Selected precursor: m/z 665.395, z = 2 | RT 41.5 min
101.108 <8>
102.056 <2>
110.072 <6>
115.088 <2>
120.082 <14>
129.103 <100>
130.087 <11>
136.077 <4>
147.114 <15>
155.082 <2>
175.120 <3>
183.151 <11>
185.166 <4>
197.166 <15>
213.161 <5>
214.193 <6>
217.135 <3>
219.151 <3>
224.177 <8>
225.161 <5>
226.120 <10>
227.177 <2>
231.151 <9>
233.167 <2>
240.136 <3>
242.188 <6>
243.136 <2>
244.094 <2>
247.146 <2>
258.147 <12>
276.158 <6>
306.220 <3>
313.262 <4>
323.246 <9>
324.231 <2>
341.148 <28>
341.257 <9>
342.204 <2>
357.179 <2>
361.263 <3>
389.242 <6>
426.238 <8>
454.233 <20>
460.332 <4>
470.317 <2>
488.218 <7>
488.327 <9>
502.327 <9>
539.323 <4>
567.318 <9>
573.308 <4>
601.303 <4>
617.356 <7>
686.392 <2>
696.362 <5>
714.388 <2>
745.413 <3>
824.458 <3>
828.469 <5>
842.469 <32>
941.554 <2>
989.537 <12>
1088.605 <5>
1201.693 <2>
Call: KLVFPQDLLEK
Estimated probability: 99%
PTMs: none
Molecular formula: C63H104N14O17
Monoisotopic mass: 1328.7704 Da
Share of listed intensity explained: 82%
Protein match: Signal peptide peptidase (HM13, Q8TCT9)
Location: 241-251
Protein's organism: Homo sapiens
What each peak is:
| m/z | ion |
|---|---|
| 101.108 | a1 |
| 102.056 | imm. E |
| 120.082 | imm. F |
| 129.103 | y1-H2O |
| 130.087 | y1-NH3 |
| 147.114 | y1 |
| 185.166 | LV-CO internal |
| 213.161 | LV internal |
| 214.193 | a2 |
| 219.151 | VF-CO internal |
| 224.177 | b2-H2O |
| 225.161 | b2-NH3 |
| 226.120 | PQ internal |
| 227.177 | LL internal |
| 242.188 | b2 |
| 243.136 | LE internal |
| 244.094 | QD internal |
| 247.146 | VF internal |
| 258.147 | y2-H2O |
| 276.158 | y2 |
| 313.262 | a3 |
| 323.246 | b3-H2O |
| 324.231 | b3-NH3 |
| 341.148 | PQD internal |
| 341.257 | b3 |
| 342.204 | DLL internal |
| 357.179 | QDL internal |
| 389.242 | y3 |
| 454.233 | PQDL internal |
| 460.332 | a4 |
| 470.317 | b4-H2O |
| 488.218 | FPQD internal |
| 488.327 | b4 |
| 502.327 | y4 |
| 567.318 | PQDLL internal |
| 617.356 | y5 |
| 696.362 | PQDLLE internal |
| 745.413 | y6 |
| 824.458 | y7-H2O |
| 828.469 | b7 |
| 842.469 | y7 |
| 941.554 | b8 |
| 989.537 | y8 |
| 1088.605 | y9 |
| 1201.693 | y10 |

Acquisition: Source species: Homo sapiens. Sample conditions: clinical group: histologically normal; time: adult; material: B cells; extract: basic reversed-phase peptide fractionation; method: basic reversed-phase fractionation, LTQ Orbitrap Velos; fraction: 11. Fragmentation was carried out by HCD.